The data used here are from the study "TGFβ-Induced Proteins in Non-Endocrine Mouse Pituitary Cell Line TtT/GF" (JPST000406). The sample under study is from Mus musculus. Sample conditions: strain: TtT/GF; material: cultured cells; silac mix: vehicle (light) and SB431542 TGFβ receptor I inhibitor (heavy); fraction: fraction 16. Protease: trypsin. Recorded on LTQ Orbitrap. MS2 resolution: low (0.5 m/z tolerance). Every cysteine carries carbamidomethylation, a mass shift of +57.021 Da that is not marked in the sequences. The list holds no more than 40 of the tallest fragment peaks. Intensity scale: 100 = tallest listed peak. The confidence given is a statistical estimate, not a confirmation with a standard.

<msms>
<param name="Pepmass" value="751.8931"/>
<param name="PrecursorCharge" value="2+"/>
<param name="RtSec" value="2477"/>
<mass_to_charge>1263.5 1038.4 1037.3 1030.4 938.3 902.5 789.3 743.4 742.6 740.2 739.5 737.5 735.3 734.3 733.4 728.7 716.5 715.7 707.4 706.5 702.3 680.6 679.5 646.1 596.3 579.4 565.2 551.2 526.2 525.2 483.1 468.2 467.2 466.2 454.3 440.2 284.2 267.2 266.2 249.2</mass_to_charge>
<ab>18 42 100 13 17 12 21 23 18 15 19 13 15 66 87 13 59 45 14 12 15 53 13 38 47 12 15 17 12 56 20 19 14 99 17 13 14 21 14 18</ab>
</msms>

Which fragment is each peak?
466.2 y4 | 467.2 y4 isotope | 565.2 y5 | 680.6 y12(2+) | 702.3 y6 | 707.4 y13-H2O(2+) | 716.5 y13(2+) | 742.6 precursor-H2O(2+) | 789.3 y7 | 902.5 y8 | 938.3 b9 | 1030.4 y9 | 1037.3 b10 | 1038.4 b10 isotope | 1263.5 b12

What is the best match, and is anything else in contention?
AAACVQLSHVPESK[Label:13C(6)]
Probability: 0.99

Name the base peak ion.
m/z 1037.3 is labelled b10, which refers to the first 10 residues (AAACVQLSHV), charge 1+.

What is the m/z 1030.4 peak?
The m/z 1030.4 peak is y9, meaning the last 9 residues (QLSHVPESK), charge 1+.

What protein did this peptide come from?
AHNAK nucleoprotein 2 (Ahnak2, A0A7N9VR94), residues 2962 to 2975.

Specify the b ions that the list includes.
b9, b10 and b12.